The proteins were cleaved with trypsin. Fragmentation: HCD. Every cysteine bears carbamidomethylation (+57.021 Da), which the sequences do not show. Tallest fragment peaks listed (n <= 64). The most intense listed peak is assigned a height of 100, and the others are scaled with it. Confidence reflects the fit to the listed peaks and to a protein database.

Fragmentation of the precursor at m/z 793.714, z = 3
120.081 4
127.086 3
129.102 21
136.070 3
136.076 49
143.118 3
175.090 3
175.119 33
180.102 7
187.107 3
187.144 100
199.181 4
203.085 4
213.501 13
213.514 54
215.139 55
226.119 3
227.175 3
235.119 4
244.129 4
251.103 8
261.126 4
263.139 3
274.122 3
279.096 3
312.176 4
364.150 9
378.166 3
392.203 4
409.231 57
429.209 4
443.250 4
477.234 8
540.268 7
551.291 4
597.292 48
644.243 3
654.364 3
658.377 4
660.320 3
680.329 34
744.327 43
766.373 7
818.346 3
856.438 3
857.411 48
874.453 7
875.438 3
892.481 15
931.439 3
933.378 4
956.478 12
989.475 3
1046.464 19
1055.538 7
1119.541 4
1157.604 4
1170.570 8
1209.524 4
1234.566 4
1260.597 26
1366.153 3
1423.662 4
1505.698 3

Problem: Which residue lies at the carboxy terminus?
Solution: Arginine, symbol R.

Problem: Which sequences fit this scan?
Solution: TIIDKSSEN(+0.98)GVDYVIM(+15.99)GMPHR
How sure: confident

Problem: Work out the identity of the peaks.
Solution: 136.076: immonium Y; 175.119: y1; 187.144: a2; 199.181: II-CO internal; 215.139: b2; 227.175: II internal; 235.119: PH internal; 244.129: DK internal; 251.103: DY-CO internal; 261.126: IM(+15.99) internal; 263.139: YV internal; 279.096: DY internal; 312.176: y2; 364.150: y6-NH3^2; 378.166: VDY internal; 392.203: y3-NH3; 409.231: y3; 429.209: y7^2; 443.250: b4; 477.234: VDYV internal; 540.268: y4; 597.292: y5; 658.377: b6; 680.329: y6-CH4SO; 744.327: y6; 856.438: b8-H2O; 857.411: y7; 874.453: b8; 892.481: y8-CH4SO; 956.478: y8; 989.475: b9; 1055.538: y9-CH4SO; 1119.541: y9; 1170.570: y10-CH4SO; 1234.566: y10; 1260.597: b12; 1423.662: b13; 1505.698: y13

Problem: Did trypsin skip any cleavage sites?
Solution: missed=1; after K5.

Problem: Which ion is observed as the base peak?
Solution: The peak at m/z 187.144 comes from a2, that is, the first 2 residues (TI), charge 1+, minus CO.

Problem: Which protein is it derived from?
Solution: 2-oxoglutarate dehydrogenase complex component E1 (OGDH, Q02218, Homo sapiens), residues 292 to 312.